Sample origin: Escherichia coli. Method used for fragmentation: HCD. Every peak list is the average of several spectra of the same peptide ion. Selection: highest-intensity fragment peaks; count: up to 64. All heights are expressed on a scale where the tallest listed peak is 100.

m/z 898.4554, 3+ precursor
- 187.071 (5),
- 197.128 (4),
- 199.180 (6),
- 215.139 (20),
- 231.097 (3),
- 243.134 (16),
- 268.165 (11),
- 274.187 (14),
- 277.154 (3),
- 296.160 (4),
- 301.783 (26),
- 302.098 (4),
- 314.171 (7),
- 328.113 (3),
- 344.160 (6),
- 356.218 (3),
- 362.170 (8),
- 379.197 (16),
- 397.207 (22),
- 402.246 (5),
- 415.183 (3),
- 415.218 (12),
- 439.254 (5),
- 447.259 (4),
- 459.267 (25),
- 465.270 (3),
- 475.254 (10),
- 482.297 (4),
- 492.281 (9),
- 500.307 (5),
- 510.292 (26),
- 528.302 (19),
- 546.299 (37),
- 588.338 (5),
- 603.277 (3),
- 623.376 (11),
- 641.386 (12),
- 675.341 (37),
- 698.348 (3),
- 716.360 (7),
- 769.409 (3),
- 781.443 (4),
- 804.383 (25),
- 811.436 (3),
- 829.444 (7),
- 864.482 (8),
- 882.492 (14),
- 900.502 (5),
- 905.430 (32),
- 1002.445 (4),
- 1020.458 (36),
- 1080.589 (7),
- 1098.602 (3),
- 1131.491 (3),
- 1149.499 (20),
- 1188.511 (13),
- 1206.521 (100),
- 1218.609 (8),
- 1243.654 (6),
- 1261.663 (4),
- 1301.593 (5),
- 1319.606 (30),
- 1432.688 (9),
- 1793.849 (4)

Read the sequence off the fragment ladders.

The neutral mass calculated from the precursor m/z 898.4554 and charge 3+ is 2692.344 Da.

Reading from the C-terminal end, the y series starts at water plus a proton (19.018):
y2 274.187: +255.169 = a gap (could be R + V, in either order)
y3 402.246: +128.059 = Q
y4 459.267: +57.021 = G
y5 546.299: +87.032 = S
y6 675.341: +129.042 = E
y7 804.383: +129.042 = E
y8 905.430: +101.047 = T
y9 1020.458: +115.028 = D
y10 1149.499: +129.041 = E
y11 1206.521: +57.022 = G
y12 1319.606: +113.085 = L/I
y13 1432.688: +113.082 = L/I
y ion 1793.849: +361.161 = an open gap
Remainder from the last y ion to MH+: 899.50 = an open gap

Start at 1.007 (a proton) and follow the b series from the N-terminus:
b2 243.134: +242.127 = a gap (could be E + L/I, or K + N, in either order)
b3 314.171: +71.037 = A
b4 415.218: +101.047 = T
b5 528.302: +113.084 = L/I
b6 641.386: +113.084 = L/I
b ion 900.502: +259.116 = a gap (could be C + R, or K + M, or M + Q, in either order)
b ion 1098.602: +198.100 = a gap (could be P + T, in either order)
b ion 1261.663: +163.061 = Y

From these steps alone: {242.127}ATLL{259.116}{198.100}YLLGEDTEESGQ{255.169}. Mass does not tell L from I, so L stands for either.

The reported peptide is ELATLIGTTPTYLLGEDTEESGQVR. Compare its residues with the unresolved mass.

Gap 242.127 -> EL (242.127)
Gap 259.116 -> GTT (259.117)
Gap 198.100 -> PT (198.100)
Gap 255.169 -> VR (255.170)
Its calculated mass is 2692.344 Da, and the precursor gives 2692.344.

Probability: 0.99
Explained peaks:
187.071 → int GE
215.139 → a2+
231.097 → int TE
243.134 → b2+
274.187 → y2+
277.154 → int YL
296.160 → b3-H2O+
302.098 → int GED
314.171 → b3+
344.160 → int PTY-H2O
362.170 → int PTY
397.207 → b4-H2O+
402.246 → y3+
415.183 → int LGED
415.218 → b4+
447.259 → int YLLG
459.267 → y4+
475.254 → int PTYL
500.307 → a5+
510.292 → b5-H2O+
528.302 → b5+
546.299 → y5+
588.338 → int PTYLL
623.376 → b6-H2O+
641.386 → b6+
675.341 → y6+
781.443 → b8-H2O+
804.383 → y7+
882.492 → b9-H2O+
900.502 → b9+
905.430 → y8+
1002.445 → y9-H2O+
1020.458 → y9+
1080.589 → b11-H2O+
1098.602 → b11+
1131.491 → y10-H2O+
1149.499 → y10+
1188.511 → y11-H2O+
1206.521 → y11+
1243.654 → b12-H2O+
1261.663 → b12+
1301.593 → y12-H2O+
1319.606 → y12+
1432.688 → y13+
1793.849 → y16+